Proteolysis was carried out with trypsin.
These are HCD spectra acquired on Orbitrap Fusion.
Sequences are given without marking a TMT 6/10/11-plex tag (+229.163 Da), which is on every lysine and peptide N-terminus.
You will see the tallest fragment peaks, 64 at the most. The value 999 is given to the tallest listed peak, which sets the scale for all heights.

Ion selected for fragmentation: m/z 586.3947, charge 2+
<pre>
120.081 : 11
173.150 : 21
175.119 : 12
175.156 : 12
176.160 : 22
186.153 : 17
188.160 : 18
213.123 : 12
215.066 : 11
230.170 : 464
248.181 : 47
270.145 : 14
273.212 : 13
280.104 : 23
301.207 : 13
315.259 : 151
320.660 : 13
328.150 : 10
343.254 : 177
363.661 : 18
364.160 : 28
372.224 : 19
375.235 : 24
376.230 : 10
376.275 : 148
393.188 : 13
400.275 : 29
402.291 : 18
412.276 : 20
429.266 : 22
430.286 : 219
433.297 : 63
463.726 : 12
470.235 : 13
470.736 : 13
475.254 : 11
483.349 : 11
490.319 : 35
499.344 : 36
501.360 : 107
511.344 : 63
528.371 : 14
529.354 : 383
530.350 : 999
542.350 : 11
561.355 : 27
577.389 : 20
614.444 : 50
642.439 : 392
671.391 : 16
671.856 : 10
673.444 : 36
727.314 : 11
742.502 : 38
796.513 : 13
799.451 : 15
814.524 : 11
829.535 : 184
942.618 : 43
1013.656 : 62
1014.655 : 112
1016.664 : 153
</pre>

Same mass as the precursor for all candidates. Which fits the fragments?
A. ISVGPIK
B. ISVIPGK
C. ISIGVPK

ISVIPGK (B). Per candidate, the matched b and y ions number 7 for A, 10 for B and 6 for C.

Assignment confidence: confident, 99%
Peak labels: 230.17 [intact tag]; 315.26 [a1]; 343.25 [b1]; 376.28 [y1]; 402.29 [a2]; 412.28 [b2-H2O]; 430.29 [b2]; 433.30 [y2]; 501.36 [a3]; 511.34 [b3-H2O]; 529.35 [b3]; 530.35 [y3]; 577.39 [precursor-H2O²⁺]; 614.44 [a4]; 642.44 [b4]; 742.50 [y5]; 796.51 [b6]; 829.54 [y6]